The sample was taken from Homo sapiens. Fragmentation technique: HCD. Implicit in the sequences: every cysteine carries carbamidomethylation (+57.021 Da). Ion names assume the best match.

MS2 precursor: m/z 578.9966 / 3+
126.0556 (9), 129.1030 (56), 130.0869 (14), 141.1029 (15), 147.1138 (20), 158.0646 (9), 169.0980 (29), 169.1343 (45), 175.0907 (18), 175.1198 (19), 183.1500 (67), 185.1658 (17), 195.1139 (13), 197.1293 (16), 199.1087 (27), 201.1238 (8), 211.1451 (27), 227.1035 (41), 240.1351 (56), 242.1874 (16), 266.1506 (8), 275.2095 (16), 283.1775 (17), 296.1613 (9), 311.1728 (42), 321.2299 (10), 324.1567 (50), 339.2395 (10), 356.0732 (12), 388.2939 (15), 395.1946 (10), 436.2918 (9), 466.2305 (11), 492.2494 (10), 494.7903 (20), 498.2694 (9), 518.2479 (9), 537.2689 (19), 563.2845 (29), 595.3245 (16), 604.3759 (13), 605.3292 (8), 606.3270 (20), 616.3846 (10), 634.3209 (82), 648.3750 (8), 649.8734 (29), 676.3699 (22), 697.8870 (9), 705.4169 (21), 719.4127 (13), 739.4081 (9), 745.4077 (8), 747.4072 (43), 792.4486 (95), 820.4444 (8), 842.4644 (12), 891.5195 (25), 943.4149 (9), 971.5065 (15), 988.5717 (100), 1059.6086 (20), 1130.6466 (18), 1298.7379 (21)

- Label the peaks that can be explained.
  {"147.1138": "y1 +K", "275.2095": "y2 +K", "388.2939": "y3 +L", "705.4169": "y6 +TSE", "792.4486": "y7 +S", "891.5195": "y8 +V", "988.5717": "y9 +P", "494.7903": "y9++", "1059.6086": "y10 +A", "1130.6466": "y11 +A", "1298.7379": "y13 +PA", "649.8734": "y13++", "211.1451": "b2 +LP", "605.3292": "b6", "676.3699": "b7 +A", "747.4072": "b8 +A", "129.1030": "y1-H2O", "130.0869": "y1-NH3", "183.1500": "a2", "648.3750": "a7", "719.4127": "a8", "141.1029": "internal PA-CO", "169.0980": "internal PA", "169.1343": "internal PV-CO", "195.1139": "internal PP", "197.1293": "internal PV", "199.1087": "internal PE-CO", "227.1035": "internal PE", "240.1351": "internal PAA", "242.1874": "internal LK", "311.1728": "internal PAAA", "324.1567": "internal PPE", "395.1946": "internal PEPA", "466.2305": "internal PEPAA", "492.2494": "internal PPEPA", "537.2689": "internal PEPAAA", "563.2845": "internal PPEPAA"}

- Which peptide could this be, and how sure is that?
  LPPEPAAAPVSTSELKK, secure

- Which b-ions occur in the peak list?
  b2, b6, b7 and b8.